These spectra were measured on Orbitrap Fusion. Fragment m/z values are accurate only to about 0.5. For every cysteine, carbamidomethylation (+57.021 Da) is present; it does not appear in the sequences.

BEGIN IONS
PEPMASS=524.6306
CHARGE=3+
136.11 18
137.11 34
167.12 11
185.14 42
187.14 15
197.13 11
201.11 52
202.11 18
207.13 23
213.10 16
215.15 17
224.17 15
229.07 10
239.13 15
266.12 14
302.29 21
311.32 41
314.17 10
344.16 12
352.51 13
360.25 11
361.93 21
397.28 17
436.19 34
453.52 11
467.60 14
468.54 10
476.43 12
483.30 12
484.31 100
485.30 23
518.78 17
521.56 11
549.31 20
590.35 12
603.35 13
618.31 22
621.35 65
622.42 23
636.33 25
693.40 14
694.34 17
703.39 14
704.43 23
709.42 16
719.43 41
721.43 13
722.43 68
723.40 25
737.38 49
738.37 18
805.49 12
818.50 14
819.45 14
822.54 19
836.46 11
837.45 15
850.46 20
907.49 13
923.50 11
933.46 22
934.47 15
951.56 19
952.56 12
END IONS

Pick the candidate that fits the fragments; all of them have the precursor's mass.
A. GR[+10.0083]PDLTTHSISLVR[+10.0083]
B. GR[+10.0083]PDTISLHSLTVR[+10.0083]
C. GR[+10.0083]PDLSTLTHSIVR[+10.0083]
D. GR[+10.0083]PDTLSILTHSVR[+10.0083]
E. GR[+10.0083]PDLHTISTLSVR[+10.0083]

Answer: C, GR[+10.0083]PDLSTLTHSIVR[+10.0083]. How many b and y ions match? 7 for A, 9 for B, 17 for C, 9 for D and 7 for E.

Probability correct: 99%
Ions assigned: 167.12 y1-H2O+, 185.14 y1+, 207.13 b2-NH3+, 224.17 b2+, 311.32 y5++, 361.93 y6++, 397.28 y3+, 436.19 b4+, 476.43 b9++, 484.31 y4+, 485.30 y4+ iso1, 518.78 precursor-H2O+++, 549.31 b5+, 603.35 y5-H2O+, 618.31 b6-H2O+, 621.35 y5+, 622.42 y5+ iso1, 636.33 b6+, 694.34 b13++, 704.43 y6-H2O+, 722.43 y6+, 723.40 y6+ iso1, 737.38 b7+, 738.37 b7+ iso1, 818.50 y7-NH3+, 850.46 b8+, 933.46 b9-H2O+, 934.47 b9-H2O+ iso1, 951.56 b9+, 952.56 b9+ iso1